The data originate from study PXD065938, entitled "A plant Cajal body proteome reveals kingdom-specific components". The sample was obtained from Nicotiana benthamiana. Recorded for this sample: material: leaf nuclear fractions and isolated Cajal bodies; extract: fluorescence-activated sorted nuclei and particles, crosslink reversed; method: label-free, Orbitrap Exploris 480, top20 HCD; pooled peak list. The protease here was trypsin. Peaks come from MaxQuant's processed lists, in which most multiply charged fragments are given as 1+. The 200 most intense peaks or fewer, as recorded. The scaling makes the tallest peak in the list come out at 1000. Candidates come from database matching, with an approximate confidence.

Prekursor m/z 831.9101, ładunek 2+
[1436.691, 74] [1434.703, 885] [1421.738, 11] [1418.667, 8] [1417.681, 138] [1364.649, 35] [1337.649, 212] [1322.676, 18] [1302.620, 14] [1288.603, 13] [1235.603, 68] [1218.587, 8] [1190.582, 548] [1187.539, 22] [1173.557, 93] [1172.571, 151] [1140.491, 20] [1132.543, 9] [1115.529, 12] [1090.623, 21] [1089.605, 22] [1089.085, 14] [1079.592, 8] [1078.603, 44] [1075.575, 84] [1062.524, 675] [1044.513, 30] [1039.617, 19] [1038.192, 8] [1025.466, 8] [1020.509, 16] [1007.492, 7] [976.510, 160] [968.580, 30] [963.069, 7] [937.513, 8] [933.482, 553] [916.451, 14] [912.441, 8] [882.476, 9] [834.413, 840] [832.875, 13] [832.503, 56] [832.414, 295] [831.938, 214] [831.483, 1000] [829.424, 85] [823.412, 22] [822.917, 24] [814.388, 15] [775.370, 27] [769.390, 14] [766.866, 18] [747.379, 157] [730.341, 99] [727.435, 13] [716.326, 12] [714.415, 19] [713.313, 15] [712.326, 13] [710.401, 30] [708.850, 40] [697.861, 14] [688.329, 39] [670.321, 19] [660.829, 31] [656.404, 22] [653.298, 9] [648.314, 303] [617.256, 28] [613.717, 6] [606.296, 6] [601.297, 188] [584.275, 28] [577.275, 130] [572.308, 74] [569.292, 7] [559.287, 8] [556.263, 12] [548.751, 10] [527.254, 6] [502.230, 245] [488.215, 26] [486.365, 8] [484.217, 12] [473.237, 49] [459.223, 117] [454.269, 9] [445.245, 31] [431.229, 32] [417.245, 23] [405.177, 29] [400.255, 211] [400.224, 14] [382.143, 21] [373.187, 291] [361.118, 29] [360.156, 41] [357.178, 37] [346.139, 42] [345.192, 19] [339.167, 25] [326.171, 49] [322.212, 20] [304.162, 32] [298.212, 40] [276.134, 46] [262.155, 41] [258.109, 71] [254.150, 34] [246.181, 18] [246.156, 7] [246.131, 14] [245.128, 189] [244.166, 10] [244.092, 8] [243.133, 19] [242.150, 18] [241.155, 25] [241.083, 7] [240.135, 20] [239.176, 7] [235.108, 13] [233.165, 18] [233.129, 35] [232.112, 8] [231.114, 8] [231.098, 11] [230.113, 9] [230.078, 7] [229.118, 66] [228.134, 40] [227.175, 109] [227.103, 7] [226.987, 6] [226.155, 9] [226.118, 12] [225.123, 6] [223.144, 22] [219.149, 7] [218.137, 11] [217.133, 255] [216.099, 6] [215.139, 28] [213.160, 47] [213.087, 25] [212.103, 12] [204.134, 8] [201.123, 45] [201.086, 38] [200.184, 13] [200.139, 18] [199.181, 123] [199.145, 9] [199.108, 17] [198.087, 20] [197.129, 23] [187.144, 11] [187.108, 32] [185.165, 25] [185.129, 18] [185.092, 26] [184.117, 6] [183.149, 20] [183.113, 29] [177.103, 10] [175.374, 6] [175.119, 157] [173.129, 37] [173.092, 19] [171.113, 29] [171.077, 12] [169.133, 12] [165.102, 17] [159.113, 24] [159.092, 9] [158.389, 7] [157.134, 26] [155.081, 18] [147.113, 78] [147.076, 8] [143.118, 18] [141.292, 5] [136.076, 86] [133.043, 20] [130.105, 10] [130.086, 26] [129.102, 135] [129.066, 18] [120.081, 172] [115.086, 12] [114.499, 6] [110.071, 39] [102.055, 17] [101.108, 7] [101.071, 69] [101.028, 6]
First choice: LDPFQEVSVAC(cam)LER
Probability correct: 99%
Mods: carbamidomethylation on C11 | Calculated monoisotopic mass: 1661.8083 Da | Error: -1.6 ppm | Share of listed intensity explained: 60% | Neutral mass: 1661.806 Da | Order taken from the database: none
Assignments: Q immonium 101.071 | E immonium 102.055 | F immonium 120.081 | C(cam) immonium 133.043 | int(VA-CO) 143.118 | int(VS-CO) 159.113 | int(VA) 171.113 | y1 175.119 | int(DP-CO) 185.092 | int(VS) 187.108 | a2 201.123 | int(DP) 213.087 | int(LE-CO) 215.139 | int(PF-CO) 217.133 | int(PF-CO) 13C 218.137 | int(LE-H2O) 225.123 | b2 229.118 | int(QE-CO) 230.113 | int(LE) 243.133 | int(PF) 245.128 | int(PF) 13C 246.131 | int(QE) 258.109 | int(FQ) 276.134 | y2 304.162 | b3 326.171 | int(QEV-H2O) 339.167 | int(QEV) 357.178 | int(DPF) 360.156 | int(PFQ) 373.187 | int(FQE) 405.177 | y3 417.245 | a4 445.245 | b4 473.237 | int(DPFQ) 488.215 | int(PFQE) 502.230 | y4 577.275 | b5-NH3 584.275 | b5 601.297 | y5 648.314 | int(PFQEVS) 688.329 | y12-H2O++ 708.850 | b6-H2O 712.326 | b6-NH3 713.313 | b6 730.341 | y6 747.379 | y13++ 775.370 | y7 834.413 | y8 933.482 | y9-H2O 1044.513 | y9 1062.524 | y10-H2O 1172.571 | y10-NH3 1173.557 | y10 1190.582 | y11 1337.649 | y12-NH3 1417.681 | y12 1434.703